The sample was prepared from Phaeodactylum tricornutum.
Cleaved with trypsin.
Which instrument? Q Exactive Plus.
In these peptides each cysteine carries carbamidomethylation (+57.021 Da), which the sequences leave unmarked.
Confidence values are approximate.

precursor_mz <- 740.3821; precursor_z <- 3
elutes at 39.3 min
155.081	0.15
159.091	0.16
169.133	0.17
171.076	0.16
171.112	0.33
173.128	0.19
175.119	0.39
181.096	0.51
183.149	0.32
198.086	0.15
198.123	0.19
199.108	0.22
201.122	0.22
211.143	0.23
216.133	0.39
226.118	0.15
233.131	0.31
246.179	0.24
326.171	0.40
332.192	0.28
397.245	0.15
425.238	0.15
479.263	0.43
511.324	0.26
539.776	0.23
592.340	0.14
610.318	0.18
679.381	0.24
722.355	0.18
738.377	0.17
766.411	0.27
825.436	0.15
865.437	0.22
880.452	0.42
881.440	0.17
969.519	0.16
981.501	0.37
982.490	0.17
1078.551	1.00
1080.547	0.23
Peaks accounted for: 332.192 -> y4 | 479.263 -> y5 +F | 592.340 -> y6 +I | 679.381 -> y7 +S | 766.411 -> y8 +S | 880.452 -> y9 +N | 981.501 -> y10 +T | 1078.551 -> y11 +P | 539.776 -> y11^2 | 216.133 -> b2 +SK | 825.436 -> b8 | 201.122 -> y2-17 | 198.123 -> b2-18 | 199.108 -> b2-17 | 171.112 -> internal VA | 183.149 -> internal PL-28 | 211.143 -> internal PL | 326.171 -> internal PLD | 425.238 -> internal PLDV | 610.318 -> internal PLDVAN
Peptide: SKPLDVANQSTPTNSSIFGGAK
Estimated confidence: 0.90
Mass error: +0.7 ppm; Intensity explained: 59%; Species: Phaeodactylum tricornutum; Order taken from the database: S1-K2, P3-N8, Q9-T11, G19-K22